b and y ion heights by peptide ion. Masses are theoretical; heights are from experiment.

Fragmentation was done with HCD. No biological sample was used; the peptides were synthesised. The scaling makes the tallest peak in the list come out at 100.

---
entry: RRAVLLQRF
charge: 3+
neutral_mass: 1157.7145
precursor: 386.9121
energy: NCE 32
masses: [157.108, 166.086, 192.627, 242.161, 298.703, 322.187, 355.245, 419.275, 450.246, 563.330, 596.399, 676.414, 775.482, 846.520]
heights: [34, 31, 9, 9, 31, 9, 50, 50, 78, 100, 6, 38, 9, 6]
assignment: ["b2++", "y1", "b3++", "b4++", "b5++", "y2", "b6++", "b7++", "y3", "y4", "b5", "y5", "y6", "y7"]

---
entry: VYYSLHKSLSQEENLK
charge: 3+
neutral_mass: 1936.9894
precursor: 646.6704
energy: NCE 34
masses: [147.113, 260.197, 263.139, 374.240, 426.202, 503.282, 588.317, 626.318, 632.325, 656.846, 713.388, 756.904, 760.384, 763.377, 838.436, 847.416, 919.968, 960.500, 978.504, 1047.532, 1175.627, 1312.686]
heights: [59, 27, 66, 30, 5, 23, 18, 5, 27, 73, 16, 43, 16, 7, 95, 52, 41, 27, 5, 100, 61, 11]
assignment: ["y1", "y2", "b2", "y3", "b3", "y4", "y10++", "b5", "y5", "y11++", "y12++", "y13++", "y6", "b6", "y14++", "y7", "y15++", "y8", "b8", "y9", "y10", "y11"]

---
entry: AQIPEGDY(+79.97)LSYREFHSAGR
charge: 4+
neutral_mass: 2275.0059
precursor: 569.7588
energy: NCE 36
masses: [175.119, 200.103, 232.140, 264.138, 303.178, 313.187, 390.210, 480.244, 527.268, 561.776, 579.918, 605.292, 655.283, 661.834, 674.337, 783.348, 803.379, 840.862, 869.373, 933.894, 982.420]
heights: [9, 100, 3, 3, 5, 8, 15, 2, 6, 7, 6, 19, 37, 9, 8, 25, 3, 7, 63, 25, 2]
assignment: ["y1", "b2", "y2", "y5++", "y3", "b3", "y4", "y8++", "y5", "y9++", "y14+++", "y10++", "y16+++", "y11++", "y6", "y12++", "y7", "y13++", "y14++", "y15++", "y16++"]

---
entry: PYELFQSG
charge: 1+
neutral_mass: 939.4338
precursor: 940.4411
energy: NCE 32
masses: [261.123, 291.130, 390.166, 438.198, 503.250, 650.318, 778.377, 865.409]
heights: [42, 5, 100, 2, 42, 10, 4, 1]
assignment: ["b2", "y3", "b3", "y4", "b4", "b5", "b6", "b7"]

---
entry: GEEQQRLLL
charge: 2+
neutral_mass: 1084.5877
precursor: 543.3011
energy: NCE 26
masses: [132.102, 187.071, 245.186, 316.114, 358.270, 364.670, 385.748, 421.212, 444.173, 450.269, 477.754, 514.371, 572.231, 642.430, 728.332, 770.488, 841.416, 899.531, 954.500]
heights: [33, 61, 48, 14, 2, 25, 3, 59, 7, 10, 64, 32, 5, 52, 41, 48, 100, 54, 49]
assignment: ["y1", "b2", "y2", "b3", "y3", "b6++", "y6++", "b7++", "b4", "y7++", "b8++", "y4", "b5", "y5", "b6", "y6", "b7", "y7", "b8"]